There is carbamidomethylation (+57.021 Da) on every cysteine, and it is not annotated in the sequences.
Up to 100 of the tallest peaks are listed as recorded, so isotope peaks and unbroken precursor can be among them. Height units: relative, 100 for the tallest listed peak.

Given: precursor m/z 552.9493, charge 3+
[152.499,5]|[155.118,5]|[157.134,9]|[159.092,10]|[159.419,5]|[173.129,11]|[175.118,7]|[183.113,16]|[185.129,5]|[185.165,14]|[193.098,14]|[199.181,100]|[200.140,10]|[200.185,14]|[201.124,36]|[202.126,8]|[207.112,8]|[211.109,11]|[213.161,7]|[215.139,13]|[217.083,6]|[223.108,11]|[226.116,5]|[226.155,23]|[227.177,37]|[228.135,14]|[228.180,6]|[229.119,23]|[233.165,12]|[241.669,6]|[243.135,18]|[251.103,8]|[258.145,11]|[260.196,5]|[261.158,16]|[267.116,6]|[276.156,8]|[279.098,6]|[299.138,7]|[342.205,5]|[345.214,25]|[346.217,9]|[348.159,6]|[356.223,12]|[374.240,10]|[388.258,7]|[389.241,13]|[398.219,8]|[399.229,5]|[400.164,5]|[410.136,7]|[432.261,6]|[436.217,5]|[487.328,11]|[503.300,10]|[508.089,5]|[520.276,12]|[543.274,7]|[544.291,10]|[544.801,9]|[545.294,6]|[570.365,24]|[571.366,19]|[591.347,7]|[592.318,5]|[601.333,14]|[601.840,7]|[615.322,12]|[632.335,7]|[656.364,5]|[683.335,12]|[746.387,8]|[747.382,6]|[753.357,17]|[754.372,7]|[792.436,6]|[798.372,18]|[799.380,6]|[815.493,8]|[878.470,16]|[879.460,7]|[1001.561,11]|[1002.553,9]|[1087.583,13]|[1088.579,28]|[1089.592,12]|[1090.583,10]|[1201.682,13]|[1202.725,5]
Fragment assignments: 276.156 = y2 +EK, 389.241 = y3 +L, 520.276 = y4 +M, 683.335 = y5 +Y, 798.372 = y6 +D, 356.223 = b3 +KLN, 503.300 = b4 +F, 632.335 = b5 +E, 746.387 = b6 +N, 258.145 = y2-H2O, 615.322 = b5-NH3, 799.380 = y6 13C
Peptide candidates:
#1 KLNFENLDYMLEK, probability 90%
Modifications: none
Formula: C75H117N17O23S
Calculated monoisotopic mass: 1655.8229 Da
Intensity explained: 12%
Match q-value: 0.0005
Observed mass: 1655.826 Da
Order not shown by the fragments: K1-N3, E12-K13

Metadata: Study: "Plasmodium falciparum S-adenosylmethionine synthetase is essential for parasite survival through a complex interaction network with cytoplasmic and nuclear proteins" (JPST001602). Experimental condition: organism: Plasmodium falciparum; strain: NF54; extract: streptavidin pull-down of biotinylated proteins; method: nanoLC-MS/MS Orbitrap Exploris 480 DDA positive mode. The digestion used trypsin. Fragmented using HCD.